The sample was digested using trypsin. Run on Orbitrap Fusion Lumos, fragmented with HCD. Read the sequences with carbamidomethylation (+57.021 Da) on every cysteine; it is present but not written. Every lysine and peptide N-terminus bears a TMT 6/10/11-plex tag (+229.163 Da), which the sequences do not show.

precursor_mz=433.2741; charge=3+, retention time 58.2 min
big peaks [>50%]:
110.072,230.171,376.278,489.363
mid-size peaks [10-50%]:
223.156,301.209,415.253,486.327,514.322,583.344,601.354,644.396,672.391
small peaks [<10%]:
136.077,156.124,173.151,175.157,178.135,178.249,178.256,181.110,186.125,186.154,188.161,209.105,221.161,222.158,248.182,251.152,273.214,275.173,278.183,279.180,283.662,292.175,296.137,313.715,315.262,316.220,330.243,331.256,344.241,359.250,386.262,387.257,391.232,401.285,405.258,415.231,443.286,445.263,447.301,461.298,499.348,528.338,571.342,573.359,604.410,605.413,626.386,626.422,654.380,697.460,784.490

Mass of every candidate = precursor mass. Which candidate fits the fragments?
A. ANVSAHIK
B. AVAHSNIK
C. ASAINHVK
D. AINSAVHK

Which one? A, ANVSAHIK. Compare the matched b and y ions: 11 for A, 3 for B, 2 for C and 3 for D.

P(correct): 0.99
Peak labels:
  110.072 imm. H
  181.110 int(AH-CO)
  209.105 int(AH)
  223.156 int(HI-CO)
  230.171 cleaved tag
  251.152 int(HI)
  273.214 a1+
  296.137 int(SAH)
  301.209 b1+
  313.715 y3++
  359.250 y1-NH3+
  376.278 y1+
  387.257 a2+
  415.253 b2+
  486.327 a3+
  489.363 y2+
  514.322 b3+
  573.359 a4+
  583.344 b4-H2O+
  601.354 b4+
  626.422 y3+
  644.396 a5+
  654.380 b5-H2O+
  672.391 b5+
  697.460 y4+
  784.490 y5+